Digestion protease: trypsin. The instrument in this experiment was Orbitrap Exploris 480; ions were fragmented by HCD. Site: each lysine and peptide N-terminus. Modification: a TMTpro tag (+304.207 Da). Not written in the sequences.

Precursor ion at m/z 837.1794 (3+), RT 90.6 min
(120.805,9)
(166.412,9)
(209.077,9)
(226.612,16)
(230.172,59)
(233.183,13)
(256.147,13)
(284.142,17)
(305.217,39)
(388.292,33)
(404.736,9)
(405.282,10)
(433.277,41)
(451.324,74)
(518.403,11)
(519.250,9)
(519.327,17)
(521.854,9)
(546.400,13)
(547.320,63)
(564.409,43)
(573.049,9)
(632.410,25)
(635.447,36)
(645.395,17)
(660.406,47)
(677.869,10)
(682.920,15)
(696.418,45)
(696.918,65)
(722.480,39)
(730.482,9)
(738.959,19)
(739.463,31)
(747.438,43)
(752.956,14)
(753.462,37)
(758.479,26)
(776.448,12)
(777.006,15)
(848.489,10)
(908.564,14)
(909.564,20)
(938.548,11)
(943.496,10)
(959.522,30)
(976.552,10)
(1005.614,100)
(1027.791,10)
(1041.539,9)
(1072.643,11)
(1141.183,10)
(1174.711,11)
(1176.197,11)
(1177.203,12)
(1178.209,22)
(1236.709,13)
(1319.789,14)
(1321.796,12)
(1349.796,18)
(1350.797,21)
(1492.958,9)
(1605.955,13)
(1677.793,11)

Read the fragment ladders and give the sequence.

Precursor record: m/z 837.1794 | charge 3+ | neutral mass 2508.516 Da.

y series from the C-terminal end, starting value H2O + H+ (19.018):
y1 451.324: +432.306 = K(+304.21)
y2 564.409: +113.085 = L/I
y3 635.447: +71.038 = A
y4 722.480: +87.033 = S
y5 908.564: +186.084 = W
y6 1005.614: +97.050 = P
Beyond the last y ion, up to the whole peptide (MH+): 1503.91 = a gap that this step does not resolve

b series, N-terminal end first, starting from the mass of a proton (1.007):
b1 433.277: +432.270 = Q with the terminal +304.21
b2 547.320: +114.043 = N
b3 660.406: +113.086 = L/I
b4 747.438: +87.032 = S
b6 959.522: +212.084 = maybe D + P; order not shown

Across the two ladders, b 959.522 to the complement of y 1005.614: 545.39 = maybe K(+304.21) + L/I; order not shown

The steps fix QNLS{212.084}{545.39}PWSALK, where a mass stands for residues that they leave open. Mass does not tell L from I, so L stands for either.

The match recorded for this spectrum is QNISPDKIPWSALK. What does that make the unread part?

212.084: PD, 212.080 by calculation
545.39: K[TMTpro]I, 545.386 by calculation
Its calculated mass is 2508.489 Da, and the precursor gives 2508.516.

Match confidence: 0.99
Explained peaks: 1005.614 y6 | 451.324 y1 | 696.918 b7²⁺+i | 547.320 b2 | 660.406 b3 | 696.418 b7²⁺ | 564.409 y2 | 747.438 b4 | 433.277 b1 | 722.480 y4 | 305.217 whole tag | 635.447 y3 | 959.522 b6 | 758.479 PDKI internal | 632.410 a3 | 284.142 PW internal | 645.395 PDK internal | 519.327 a2 | 752.956 b8²⁺ | 908.564 y5 | 256.147 PW-CO internal | 546.400 y2-H2O | 405.282 a1